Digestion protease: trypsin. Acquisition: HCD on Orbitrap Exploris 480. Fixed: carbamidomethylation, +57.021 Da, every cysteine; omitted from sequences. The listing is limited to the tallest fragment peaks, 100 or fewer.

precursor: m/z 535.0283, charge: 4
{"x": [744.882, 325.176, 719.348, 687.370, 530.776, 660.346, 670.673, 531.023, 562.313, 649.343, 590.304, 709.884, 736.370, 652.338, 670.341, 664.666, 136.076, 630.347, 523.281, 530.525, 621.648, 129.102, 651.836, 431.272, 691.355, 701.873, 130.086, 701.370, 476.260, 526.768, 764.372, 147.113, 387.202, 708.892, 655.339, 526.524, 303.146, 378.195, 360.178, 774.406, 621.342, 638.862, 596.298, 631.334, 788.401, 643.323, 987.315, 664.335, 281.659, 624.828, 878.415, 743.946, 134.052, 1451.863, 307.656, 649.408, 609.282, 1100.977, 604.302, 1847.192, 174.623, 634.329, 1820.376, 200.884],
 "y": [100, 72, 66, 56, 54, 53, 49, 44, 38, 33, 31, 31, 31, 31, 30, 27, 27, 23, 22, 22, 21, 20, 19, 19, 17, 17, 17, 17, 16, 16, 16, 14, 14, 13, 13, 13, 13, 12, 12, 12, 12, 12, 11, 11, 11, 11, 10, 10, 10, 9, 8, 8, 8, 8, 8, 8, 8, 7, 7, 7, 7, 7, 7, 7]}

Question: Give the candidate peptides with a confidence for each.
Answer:
#1 YRVGNEVARITNDSMRQK (99%)

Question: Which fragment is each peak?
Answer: 129.10: y1-H2O; 130.09: y1-NH3; 136.08: imm Y; 147.11: y1; 281.66: y4²⁺; 303.15: b2-NH3; 325.18: y5²⁺; 360.18: b6²⁺; 431.27: y3; 476.26: b4; 523.28: b9²⁺; 530.53: precursor-H2O⁴⁺; 530.78: precursor-NH3⁴⁺; 531.02: precursor-NH3⁴⁺ 13C; 562.31: y4; 590.30: b5; 621.34: b11-H2O²⁺; 621.65: b16³⁺; 624.83: y10²⁺; 630.35: b11²⁺; 631.33: y5-H2O; 649.34: y5; 651.84: y11-NH3²⁺; 652.34: y11-NH3²⁺ 13C; 660.35: y11²⁺; 664.34: b17³⁺; 687.37: b12²⁺; 691.36: a6; 701.37: y12-NH3²⁺; 701.87: y12-NH3²⁺ 13C; 709.88: y12²⁺; 719.35: b6; 736.37: b13-NH3²⁺; 744.88: b13²⁺; 764.37: y6; 774.41: y13²⁺; 788.40: b14²⁺; 878.42: y7